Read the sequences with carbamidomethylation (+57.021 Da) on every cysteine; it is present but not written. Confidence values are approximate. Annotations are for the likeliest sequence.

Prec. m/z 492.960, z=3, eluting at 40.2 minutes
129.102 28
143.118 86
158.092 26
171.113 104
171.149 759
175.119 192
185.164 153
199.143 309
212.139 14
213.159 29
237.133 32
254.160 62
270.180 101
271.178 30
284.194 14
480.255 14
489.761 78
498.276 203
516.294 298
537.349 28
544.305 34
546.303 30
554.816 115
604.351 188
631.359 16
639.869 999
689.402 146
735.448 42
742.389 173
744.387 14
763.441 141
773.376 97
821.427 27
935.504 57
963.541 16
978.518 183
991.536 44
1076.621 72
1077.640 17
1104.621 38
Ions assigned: 175.119 [y1] | 516.294 [y4] | 742.389 [y6] | 498.276 [y8(2+)] | 554.816 [y9(2+)] | 604.351 [y10(2+)] | 639.869 [y11(2+)] | 689.402 [y12(2+)] | 199.143 [b2] | 270.180 [b3] | 158.092 [y1-17] | 271.178 [y2-17] | 978.518 [y8-17] | 489.761 [y8-17(2+)] | 546.303 [y9-17(2+)] | 631.359 [y11-17(2+)] | 171.149 [a2] | 143.118 [int. VA-28] | 171.113 [int. VA] | 185.164 [int. VI-28] | 213.159 [int. VI] | 254.160 [int. PR] | 284.194 [int. AVI] | 480.255 [int. PRPE]
Likeliest peptide: VVAVIPRPEPMLR (prob. 99%)
Modifications: none
Formula: C67H117N19O16S
Matched intensity: 86%
Bond coverage: 8 of 12
Protein: Spindlin interactor and repressor of chromatin-binding protein (SPINDOC, Q9BUA3)
Observed mass: 1475.858 Da
Stretches of unproven order: P6-R7, P8-E9, P10-L12

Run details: The sample under study is from Homo sapiens. These are HCD spectra.